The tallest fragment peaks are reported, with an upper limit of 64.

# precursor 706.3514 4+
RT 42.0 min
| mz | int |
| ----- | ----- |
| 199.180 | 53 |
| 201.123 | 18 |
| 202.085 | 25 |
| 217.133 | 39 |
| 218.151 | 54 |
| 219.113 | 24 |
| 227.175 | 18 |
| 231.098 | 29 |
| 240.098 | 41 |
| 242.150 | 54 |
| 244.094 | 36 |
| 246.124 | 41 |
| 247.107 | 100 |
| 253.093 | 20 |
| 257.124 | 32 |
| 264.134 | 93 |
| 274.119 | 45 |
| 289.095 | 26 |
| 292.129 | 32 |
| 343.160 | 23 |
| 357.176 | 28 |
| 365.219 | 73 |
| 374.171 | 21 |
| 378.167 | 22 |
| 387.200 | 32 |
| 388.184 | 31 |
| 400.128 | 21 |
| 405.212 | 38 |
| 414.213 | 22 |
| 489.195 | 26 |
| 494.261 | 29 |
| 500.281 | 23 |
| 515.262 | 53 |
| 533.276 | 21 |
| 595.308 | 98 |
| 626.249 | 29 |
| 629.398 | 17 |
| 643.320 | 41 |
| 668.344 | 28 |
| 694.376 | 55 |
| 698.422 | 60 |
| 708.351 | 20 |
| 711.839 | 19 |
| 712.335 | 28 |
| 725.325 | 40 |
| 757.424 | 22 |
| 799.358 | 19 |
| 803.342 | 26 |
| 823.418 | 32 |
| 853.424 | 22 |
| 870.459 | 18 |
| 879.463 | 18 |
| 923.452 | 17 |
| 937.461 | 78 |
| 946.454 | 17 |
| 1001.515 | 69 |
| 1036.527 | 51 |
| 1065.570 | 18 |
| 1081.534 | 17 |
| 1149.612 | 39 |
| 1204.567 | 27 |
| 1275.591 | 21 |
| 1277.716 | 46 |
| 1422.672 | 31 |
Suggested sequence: QYLQQC(cam)PFEDHVKLVNEVTEFAK
Confidence: confident
Molecular formula: C127H192N32O39S
Monoisotopic mass: 2821.3745 Da
Protein: Albumin (ALB, P02768)
Marked peaks:
y2: 218.151
y3: 365.219
y4: 494.261
y5: 595.308
y6: 694.376
y7: 823.418
y8: 937.461
y9: 1036.527
y10: 1149.612
y11: 1277.716
y13(2+): 757.424
y15(2+): 879.463
y17(2+): 1001.515
y18(2+): 1081.534
b2: 292.129
b3: 405.212
b4: 533.276
y2-NH3: 201.123
y15-H2O(2+): 870.459
b2-H2O: 274.119
b3-H2O: 387.200
b3-NH3: 388.184
b4-H2O: 515.262
b5-H2O: 643.320
b6-H2O: 803.342
a2: 264.134
internal-FA: 219.113
internal-TE: 231.098
internal-LQ: 242.150
internal-NE: 244.094
internal-DH: 253.093
internal-QQ: 257.124
internal-QC(cam): 289.095
internal-VNE: 343.160
internal-PFE: 374.171
internal-TEF: 378.167
internal-PFED: 489.195
internal-PFEDHV: 725.325

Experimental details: The sample was sourced from Homo sapiens. Tandem mass spectra were obtained by HCD.